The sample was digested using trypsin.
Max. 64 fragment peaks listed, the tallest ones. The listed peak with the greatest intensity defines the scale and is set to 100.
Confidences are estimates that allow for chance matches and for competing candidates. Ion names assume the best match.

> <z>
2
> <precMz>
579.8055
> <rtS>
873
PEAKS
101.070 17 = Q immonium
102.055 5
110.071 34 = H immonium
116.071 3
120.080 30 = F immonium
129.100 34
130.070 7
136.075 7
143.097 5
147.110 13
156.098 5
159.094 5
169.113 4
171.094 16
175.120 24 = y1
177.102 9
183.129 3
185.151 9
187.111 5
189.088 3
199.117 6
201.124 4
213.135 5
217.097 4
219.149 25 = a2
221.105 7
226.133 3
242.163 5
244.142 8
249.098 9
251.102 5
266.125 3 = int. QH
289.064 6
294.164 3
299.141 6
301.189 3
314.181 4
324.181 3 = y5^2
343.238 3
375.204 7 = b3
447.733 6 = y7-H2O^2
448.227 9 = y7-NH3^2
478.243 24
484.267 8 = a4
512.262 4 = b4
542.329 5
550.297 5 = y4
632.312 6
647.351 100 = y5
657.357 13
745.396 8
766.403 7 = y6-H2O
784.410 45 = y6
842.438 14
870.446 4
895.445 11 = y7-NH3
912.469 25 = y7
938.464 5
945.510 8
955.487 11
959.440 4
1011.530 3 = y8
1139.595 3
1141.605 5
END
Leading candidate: FVQHPFLDR
Posterior probability: 0.99
Explained intensity: 53%
Backbone bonds with an ion: 6 of 8
Precursor neutral mass: 1157.596 Da